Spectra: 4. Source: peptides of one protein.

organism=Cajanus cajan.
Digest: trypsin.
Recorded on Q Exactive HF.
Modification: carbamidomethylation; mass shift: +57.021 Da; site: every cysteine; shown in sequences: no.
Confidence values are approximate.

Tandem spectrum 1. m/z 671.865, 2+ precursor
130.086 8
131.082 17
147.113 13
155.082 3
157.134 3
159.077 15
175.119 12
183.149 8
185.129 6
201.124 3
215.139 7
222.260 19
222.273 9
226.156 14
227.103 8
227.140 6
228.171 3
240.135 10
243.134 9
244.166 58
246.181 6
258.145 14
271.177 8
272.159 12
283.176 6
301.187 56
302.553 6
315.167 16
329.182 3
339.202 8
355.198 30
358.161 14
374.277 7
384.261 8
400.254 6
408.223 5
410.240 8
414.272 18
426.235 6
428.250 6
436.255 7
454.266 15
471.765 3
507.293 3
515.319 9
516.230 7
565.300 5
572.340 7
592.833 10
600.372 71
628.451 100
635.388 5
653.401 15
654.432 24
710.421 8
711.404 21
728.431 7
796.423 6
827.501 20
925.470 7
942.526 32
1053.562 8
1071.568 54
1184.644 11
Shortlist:
1. SAIEDVQPEKVK	99%
Assigned peaks:
* 130.09 = y1-17
* 131.08 = a2
* 147.11 = y1
* 157.13 = int. AI-28
* 159.08 = b2
* 185.13 = int. AI
* 215.14 = int. IE-28
* 227.10 = int. PE
* 228.17 = y2-18
* 240.14 = int. EK-18
* 243.13 = int. IE
* 244.17 = a3
* 246.18 = y2
* 258.15 = int. EK
* 272.16 = b3
* 355.20 = int. PEK
* 358.16 = int. IED
* 374.28 = y3
* 454.27 = int. PEKV
* 471.77 = y8^2+
* 516.23 = b5
* 592.83 = y10^2+
* 600.37 = y5
* 710.42 = y6-18
* 711.40 = y6-17
* 728.43 = y6
* 827.50 = y7
* 942.53 = y8
* 1053.56 = y9-18
* 1071.57 = y9
* 1184.64 = y10

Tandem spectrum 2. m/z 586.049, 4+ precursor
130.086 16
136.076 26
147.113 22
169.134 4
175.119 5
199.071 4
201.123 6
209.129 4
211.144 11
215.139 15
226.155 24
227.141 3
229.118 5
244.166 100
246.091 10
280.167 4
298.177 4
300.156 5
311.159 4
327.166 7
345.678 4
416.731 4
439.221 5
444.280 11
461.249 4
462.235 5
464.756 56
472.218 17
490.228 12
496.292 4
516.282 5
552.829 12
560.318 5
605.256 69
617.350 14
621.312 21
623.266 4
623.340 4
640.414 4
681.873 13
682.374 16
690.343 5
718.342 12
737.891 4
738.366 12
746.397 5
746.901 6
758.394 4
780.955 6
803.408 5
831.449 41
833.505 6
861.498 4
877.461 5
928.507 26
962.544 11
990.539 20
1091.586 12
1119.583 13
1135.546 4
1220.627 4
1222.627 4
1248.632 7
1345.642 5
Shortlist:
1. ESKYDINEEELRPFFSLPK	99%
Assigned peaks:
* 130.09 = y1-17
* 136.08 = immonium Y
* 147.11 = y1
* 199.07 = b2-18
* 201.12 = int. SL
* 211.14 = int. LP
* 226.16 = y2-18
* 227.14 = y2-17
* 229.12 = int. DI
* 244.17 = y2
* 280.17 = int. SLP-18
* 298.18 = int. SLP
* 327.17 = b3-18
* 444.28 = y4
* 490.23 = b8^2+
* 496.29 = y8^2+
* 552.83 = y9^2+
* 605.26 = b5-18
* 617.35 = y10^2+
* 623.27 = b5
* 681.87 = y11^2+
* 682.37 = y11^2+ 13C
* 718.34 = b6-18
* 737.89 = y12-17^2+
* 746.40 = y12^2+
* 746.90 = y12^2+ 13C
* 803.41 = y13^2+

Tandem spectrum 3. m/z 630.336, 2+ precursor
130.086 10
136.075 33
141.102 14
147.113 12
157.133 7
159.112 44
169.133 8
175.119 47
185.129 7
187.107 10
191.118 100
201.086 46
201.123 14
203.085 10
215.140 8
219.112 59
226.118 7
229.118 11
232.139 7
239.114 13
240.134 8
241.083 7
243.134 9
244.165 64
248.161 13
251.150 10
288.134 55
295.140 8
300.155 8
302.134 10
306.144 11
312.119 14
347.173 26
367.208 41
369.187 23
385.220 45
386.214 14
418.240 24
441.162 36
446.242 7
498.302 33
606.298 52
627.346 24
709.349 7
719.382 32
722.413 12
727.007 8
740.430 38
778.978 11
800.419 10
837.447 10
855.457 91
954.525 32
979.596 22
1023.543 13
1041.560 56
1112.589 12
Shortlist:
1. FASVDLELHTK	99%
Assigned peaks:
* 130.09 = y1-17
* 147.11 = y1
* 159.11 = int. SV-28
* 187.11 = int. SV
* 191.12 = a2
* 201.12 = int. DL-28
* 215.14 = int. LE-28
* 219.11 = b2
* 229.12 = int. DL
* 239.11 = int. HT
* 243.13 = int. LE
* 248.16 = y2
* 251.15 = int. LH
* 288.13 = b3-18
* 302.13 = int. SVD
* 306.14 = b3
* 367.21 = y3-18
* 385.22 = y3
* 498.30 = y4
* 627.35 = y5
* 722.41 = y6-18
* 740.43 = y6
* 837.45 = y7-18
* 855.46 = y7
* 954.53 = y8
* 1023.54 = y9-18
* 1041.56 = y9
* 1112.59 = y10

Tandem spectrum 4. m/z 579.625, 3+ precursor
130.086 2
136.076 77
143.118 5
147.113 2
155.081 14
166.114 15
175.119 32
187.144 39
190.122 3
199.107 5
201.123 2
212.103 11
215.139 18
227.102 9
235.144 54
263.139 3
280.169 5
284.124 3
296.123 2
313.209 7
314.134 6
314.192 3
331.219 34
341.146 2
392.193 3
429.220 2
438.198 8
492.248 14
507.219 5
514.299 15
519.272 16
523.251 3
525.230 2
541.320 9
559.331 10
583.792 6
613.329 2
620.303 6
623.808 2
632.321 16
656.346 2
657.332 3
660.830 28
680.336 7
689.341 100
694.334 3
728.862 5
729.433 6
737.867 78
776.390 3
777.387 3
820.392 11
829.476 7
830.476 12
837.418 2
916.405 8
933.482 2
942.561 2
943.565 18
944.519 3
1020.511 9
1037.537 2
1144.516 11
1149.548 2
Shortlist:
1. YVPGGPESIYDIDRR	99%
Assigned peaks:
* 136.08 = immonium Y
* 155.08 = int. PG
* 166.11 = y2^2+
* 175.12 = y1
* 199.11 = int. PE-28
* 201.12 = int. SI
* 212.10 = int. PGG
* 227.10 = int. PE
* 235.14 = a2
* 263.14 = b2
* 280.17 = y4^2+
* 284.12 = int. GPE
* 296.12 = int. PES-18
* 313.21 = y2-18
* 314.13 = int. PES
* 314.19 = y2-17
* 331.22 = y2
* 341.15 = int. GGPE
* 429.22 = y3-17
* 438.20 = int. PGGPE
* 492.25 = y13^3+
* 519.27 = y8^2+
* 525.23 = int. PGGPES
* 541.32 = y4-18
* 559.33 = y4
* 583.79 = y9^2+
* 623.81 = y10-17^2+
* 632.32 = y10^2+
* 656.35 = y5-18
* 657.33 = y5-17
* 660.83 = y11^2+
* 680.34 = y12-18^2+
* 689.34 = y12^2+
* 728.86 = y13-18^2+
* 737.87 = y13^2+
* 820.39 = y6-17
* 837.42 = y6
* 933.48 = y7-17
* 1020.51 = y8-17
* 1037.54 = y8
* 1149.55 = y9-17

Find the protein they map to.
oligopeptidase A (KK1_012667, A0A151THA9).

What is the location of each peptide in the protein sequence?
SAIEDVQPEKVK (161-172), ESKYDINEEELRPFFSLPK (429-447), FASVDLELHTK (710-720), YVPGGPESIYDIDRR (721-735).

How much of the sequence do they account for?
They cover 7% of the protein, 57 of its 861 residues.